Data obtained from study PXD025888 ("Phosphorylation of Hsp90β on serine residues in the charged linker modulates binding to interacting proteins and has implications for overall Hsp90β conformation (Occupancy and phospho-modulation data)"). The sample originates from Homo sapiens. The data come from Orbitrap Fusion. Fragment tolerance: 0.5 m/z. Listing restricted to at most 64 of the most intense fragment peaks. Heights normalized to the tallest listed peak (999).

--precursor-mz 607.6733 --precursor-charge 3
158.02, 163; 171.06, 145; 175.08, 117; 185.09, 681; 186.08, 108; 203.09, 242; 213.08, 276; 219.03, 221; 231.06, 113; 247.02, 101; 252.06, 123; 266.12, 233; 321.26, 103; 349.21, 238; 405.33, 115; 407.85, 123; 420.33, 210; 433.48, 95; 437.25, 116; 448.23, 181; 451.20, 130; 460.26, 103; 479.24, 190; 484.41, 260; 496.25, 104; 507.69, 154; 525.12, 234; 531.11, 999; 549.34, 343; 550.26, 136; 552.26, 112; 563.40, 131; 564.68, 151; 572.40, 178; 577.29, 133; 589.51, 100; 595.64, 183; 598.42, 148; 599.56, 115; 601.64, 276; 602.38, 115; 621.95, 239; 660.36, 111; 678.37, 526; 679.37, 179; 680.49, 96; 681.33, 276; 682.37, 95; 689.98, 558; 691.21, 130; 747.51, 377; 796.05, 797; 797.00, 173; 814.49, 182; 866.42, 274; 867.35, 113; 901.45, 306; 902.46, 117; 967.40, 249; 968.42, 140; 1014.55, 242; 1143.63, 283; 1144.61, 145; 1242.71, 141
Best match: ETPDK(+8)VELSK(+8)EEVK(+8)R(+10)
Certainty: very high, 99%
Formula: C52[13C]24H131N11[15N]10O28 | Calculated mass: 1819.9981 Da | Error: -0.0 ppm | Bond coverage: 11 of 14 | Measured neutral mass: 1819.998 Da | Order not shown by the fragments: E1-T2, V6-E7, K10-E11
Annotation:
m/z 185.09: y1
m/z 203.09: a2
m/z 213.08: b2-H2O
m/z 231.06: b2
m/z 321.26: y2
m/z 407.85: y6 2+
m/z 420.33: y3
m/z 451.20: y7 2+
m/z 507.69: y8 2+
m/z 531.11: y13 3+
m/z 549.34: y4
m/z 550.26: y4 isotope
m/z 563.40: b10-H2O 2+ or y9-H2O 2+
m/z 572.40: y9 2+ or b10 2+
m/z 601.64: parent-H2O 3+
m/z 621.95: y10 2+
m/z 660.36: b6-H2O or y5-H2O
m/z 678.37: y5 or b6
m/z 689.98: y11 2+
m/z 747.51: y12 2+
m/z 796.05: y13 2+
m/z 814.49: y6
m/z 901.45: y7
m/z 1014.55: y8
m/z 1143.63: y9 or b10
m/z 1242.71: y10